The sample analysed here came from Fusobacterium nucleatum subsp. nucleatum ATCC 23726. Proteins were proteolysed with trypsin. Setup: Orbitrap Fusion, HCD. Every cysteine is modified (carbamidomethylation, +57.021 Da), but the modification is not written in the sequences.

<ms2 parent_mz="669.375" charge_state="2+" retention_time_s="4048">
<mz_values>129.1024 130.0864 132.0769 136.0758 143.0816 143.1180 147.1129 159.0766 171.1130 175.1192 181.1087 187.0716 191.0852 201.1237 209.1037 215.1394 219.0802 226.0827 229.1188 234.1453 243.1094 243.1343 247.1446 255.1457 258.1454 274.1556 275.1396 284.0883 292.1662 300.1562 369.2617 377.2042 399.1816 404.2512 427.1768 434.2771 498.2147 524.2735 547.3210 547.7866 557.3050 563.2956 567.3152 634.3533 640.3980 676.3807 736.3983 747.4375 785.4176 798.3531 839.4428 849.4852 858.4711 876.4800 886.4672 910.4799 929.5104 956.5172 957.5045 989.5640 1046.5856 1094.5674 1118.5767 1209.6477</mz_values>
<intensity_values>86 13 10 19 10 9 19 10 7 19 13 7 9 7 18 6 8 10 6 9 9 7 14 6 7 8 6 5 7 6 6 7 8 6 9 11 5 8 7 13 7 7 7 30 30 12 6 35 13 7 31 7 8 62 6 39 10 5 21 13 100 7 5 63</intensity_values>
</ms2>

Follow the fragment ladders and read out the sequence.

Precursor at m/z 669.375 and 2+, hence neutral mass 1336.735 Da.

The y series is read from the C-terminus and starts from water plus a proton (19.018):
y1 175.1192: +156.1014 = R
y ion 547.3210: +372.2018 = an unassigned stretch
y ion 634.3533: +87.0323 = S
y ion 747.4375: +113.0842 = L/I
y ion 876.4800: +129.0425 = E
y ion 989.5640: +113.0840 = L/I
y ion 1046.5856: +57.0216 = G
y ion 1209.6477: +163.0621 = Y
The last y ion falls 128.10 short of MH+, which corresponds to K

From these steps alone: KYGLELS{372.2018}R. I and L are not distinguished.

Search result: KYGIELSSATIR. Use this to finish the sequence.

372.2018 Da is SATI, whose residues add up to 372.201.
Calculated mass 1336.735 Da; observed 1336.735 Da.

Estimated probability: 99%
Marked peaks: {"136.08": "immonium Y", "175.12": "y1", "274.16": "b2-H2O", "275.14": "b2-NH3", "292.17": "b2", "300.16": "internal GIE", "547.32": "y5", "634.35": "y6", "747.44": "y7", "858.47": "y8-H2O", "876.48": "y8", "989.56": "y9", "1046.59": "y10", "1209.65": "y11"}